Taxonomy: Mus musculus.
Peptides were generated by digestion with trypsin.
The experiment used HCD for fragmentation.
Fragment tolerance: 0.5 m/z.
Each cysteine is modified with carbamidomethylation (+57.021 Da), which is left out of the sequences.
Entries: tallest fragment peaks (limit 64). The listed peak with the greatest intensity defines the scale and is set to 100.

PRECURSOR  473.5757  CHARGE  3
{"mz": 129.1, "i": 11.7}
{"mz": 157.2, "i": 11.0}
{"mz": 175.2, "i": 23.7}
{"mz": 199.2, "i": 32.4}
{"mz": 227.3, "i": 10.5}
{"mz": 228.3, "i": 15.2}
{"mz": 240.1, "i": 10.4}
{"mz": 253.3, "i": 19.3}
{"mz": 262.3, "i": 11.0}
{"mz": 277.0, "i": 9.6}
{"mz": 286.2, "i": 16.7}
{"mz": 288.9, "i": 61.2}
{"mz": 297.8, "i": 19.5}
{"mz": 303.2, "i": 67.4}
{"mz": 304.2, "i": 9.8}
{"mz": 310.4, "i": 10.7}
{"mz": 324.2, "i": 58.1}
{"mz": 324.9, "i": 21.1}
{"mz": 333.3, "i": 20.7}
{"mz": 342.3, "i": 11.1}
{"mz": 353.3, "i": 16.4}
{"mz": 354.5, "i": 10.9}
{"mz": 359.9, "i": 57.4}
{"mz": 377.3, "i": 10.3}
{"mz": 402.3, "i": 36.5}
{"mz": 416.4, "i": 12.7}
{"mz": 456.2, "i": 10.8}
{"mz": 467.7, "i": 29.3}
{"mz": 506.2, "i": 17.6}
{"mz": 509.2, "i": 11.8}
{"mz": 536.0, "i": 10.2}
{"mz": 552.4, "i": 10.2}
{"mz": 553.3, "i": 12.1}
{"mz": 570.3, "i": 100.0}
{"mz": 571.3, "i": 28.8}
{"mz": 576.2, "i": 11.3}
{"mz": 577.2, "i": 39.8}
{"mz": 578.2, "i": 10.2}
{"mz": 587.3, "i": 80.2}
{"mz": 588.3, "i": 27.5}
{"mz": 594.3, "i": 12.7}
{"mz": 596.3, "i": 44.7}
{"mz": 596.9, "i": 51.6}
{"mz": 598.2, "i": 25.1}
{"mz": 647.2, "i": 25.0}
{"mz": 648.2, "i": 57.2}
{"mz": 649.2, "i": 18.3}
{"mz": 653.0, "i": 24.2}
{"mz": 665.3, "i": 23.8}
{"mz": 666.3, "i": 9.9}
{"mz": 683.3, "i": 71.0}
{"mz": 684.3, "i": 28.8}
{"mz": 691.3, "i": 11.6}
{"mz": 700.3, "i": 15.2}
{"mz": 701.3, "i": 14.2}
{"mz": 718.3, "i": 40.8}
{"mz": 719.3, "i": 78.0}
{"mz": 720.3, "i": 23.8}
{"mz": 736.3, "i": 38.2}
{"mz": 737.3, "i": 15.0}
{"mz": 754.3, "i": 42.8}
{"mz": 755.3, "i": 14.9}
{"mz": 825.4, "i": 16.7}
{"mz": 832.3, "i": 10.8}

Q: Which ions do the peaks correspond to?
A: y1 = 175.2 | b2 = 240.1 | y2 = 303.2 | b6 2+ = 324.9 | b7 2+ = 359.9 | y3 = 402.3 | y4-NH3 = 456.2 | precursor-H2O 3+ = 467.7 | b4 = 506.2 | b10 2+ = 509.2 | b5 = 577.2 | b5 iso1 = 578.2 | y5 = 587.3 | y5 iso1 = 588.3 | b6 = 648.2 | b6 iso1 = 649.2 | y6 = 700.3 | b7 = 719.3 | b7 iso1 = 720.3 | y8-NH3 = 825.4 | b8 = 832.3

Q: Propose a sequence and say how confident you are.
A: [Gln->pyro-Glu]-QQHEAAALNAVQR, almost certain

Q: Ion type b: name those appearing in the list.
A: b2, b4, b5, b6, b7, b8 and b10.

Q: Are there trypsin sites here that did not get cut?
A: No missed cleavages.